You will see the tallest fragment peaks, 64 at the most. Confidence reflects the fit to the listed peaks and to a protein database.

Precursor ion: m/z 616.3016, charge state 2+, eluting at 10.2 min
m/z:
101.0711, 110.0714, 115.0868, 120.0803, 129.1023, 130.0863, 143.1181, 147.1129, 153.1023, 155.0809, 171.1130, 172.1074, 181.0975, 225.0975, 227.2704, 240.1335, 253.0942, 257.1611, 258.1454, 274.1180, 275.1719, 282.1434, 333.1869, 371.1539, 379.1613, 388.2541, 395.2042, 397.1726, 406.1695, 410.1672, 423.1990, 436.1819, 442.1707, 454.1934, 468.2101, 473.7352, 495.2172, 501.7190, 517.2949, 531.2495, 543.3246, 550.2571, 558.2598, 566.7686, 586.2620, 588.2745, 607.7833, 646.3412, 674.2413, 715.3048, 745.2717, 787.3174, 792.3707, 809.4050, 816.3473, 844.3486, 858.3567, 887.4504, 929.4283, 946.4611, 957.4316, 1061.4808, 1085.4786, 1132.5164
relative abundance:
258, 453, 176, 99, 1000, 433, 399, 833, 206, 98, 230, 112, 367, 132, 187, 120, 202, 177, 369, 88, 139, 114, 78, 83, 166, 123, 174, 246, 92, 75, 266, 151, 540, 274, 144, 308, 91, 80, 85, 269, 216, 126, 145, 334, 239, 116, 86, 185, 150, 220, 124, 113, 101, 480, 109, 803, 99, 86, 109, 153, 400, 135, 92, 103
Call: VADHYEELQK
Chance of being right: 0.99
Modifications: none
Elemental formula: C54H82N14O19
Calculated mass: 1230.5881 Da
Intensity explained: 67%
Bond coverage: 9 of 9
Annotated peaks: 147.1129 = y1+, 275.1719 = y2+, 388.2541 = y3+, 517.2949 = y4+, 646.3412 = y5+, 809.4050 = y6+, 946.4611 = y7+, 473.7352 = y7++, 1061.4808 = y8+, 531.2495 = y8++, 566.7686 = y9++, 171.1130 = b2+, 423.1990 = b4+, 586.2620 = b5+, 715.3048 = b6+, 844.3486 = b7+, 957.4316 = b8+, 129.1023 = y1-H2O+, 130.0863 = y1-NH3+, 257.1611 = y2-H2O+, 792.3707 = y6-NH3+, 929.4283 = y7-NH3+, 558.2598 = y9-NH3++, 153.1023 = b2-H2O+, 143.1181 = a2+, 258.1454 = a3+, 395.2042 = a4+, 816.3473 = a7+, 607.7833 = p-NH3++, 225.0975 = DH-CO internal, 253.0942 = DH internal, 101.0711 = Q immonium, 110.0714 = H immonium

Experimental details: Enzymatic digestion was performed using trypsin. Fragment ions were generated by HCD.